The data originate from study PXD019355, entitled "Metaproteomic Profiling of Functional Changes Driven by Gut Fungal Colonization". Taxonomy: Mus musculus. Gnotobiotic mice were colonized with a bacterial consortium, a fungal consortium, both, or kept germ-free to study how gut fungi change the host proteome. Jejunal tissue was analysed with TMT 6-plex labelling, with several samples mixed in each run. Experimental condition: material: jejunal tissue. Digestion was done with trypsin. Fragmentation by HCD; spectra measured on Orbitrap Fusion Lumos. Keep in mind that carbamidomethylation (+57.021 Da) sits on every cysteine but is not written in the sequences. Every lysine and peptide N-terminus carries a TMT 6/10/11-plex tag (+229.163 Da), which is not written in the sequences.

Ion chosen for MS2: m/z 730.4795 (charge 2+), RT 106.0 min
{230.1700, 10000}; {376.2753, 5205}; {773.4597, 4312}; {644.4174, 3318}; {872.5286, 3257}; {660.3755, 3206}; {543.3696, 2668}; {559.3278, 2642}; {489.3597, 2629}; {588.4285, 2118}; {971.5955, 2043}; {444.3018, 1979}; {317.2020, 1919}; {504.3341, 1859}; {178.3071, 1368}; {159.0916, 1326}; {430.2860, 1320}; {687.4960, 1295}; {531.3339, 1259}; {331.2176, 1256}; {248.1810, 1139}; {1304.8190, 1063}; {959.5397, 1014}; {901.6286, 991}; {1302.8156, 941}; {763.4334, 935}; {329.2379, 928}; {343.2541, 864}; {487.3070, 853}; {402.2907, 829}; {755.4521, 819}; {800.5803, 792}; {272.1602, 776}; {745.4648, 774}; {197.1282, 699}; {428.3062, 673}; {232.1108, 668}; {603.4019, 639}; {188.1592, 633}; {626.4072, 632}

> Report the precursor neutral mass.
(m/z − 1.00728) × 2 = 1458.944 Da.

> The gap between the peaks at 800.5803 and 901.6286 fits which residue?
The gap is 101.0483, which matches threonine (T), residue mass 101.0477.

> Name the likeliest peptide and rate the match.
1. SLETLVVLK (0.99)

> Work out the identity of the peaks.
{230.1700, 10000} intact tag; {376.2753, 5205} y1; {773.4597, 4312} b5; {644.4174, 3318} ?; {872.5286, 3257} b6; {660.3755, 3206} b4; {543.3696, 2668} ?; {559.3278, 2642} b3; {489.3597, 2629} y2; {588.4285, 2118} y3; {971.5955, 2043} b7; {444.3018, 1979} ?; {317.2020, 1919} b1; {504.3341, 1859} ?; {178.3071, 1368} ?; {159.0916, 1326} ?; {430.2860, 1320} b2; {687.4960, 1295} y4; {531.3339, 1259} a3; {331.2176, 1256} ?; {248.1810, 1139} ?; {1304.8190, 1063} ?; {959.5397, 1014} ?; {901.6286, 991} y6; {1302.8156, 941} ?; {763.4334, 935} ?; {329.2379, 928} ?; {343.2541, 864} ?; {487.3070, 853} ?; {402.2907, 829} a2; {755.4521, 819} b5-18; {800.5803, 792} y5; {272.1602, 776} ?; {745.4648, 774} a5; {197.1282, 699} ?; {428.3062, 673} ?; {232.1108, 668} ?; {603.4019, 639} ?; {188.1592, 633} ?; {626.4072, 632} ?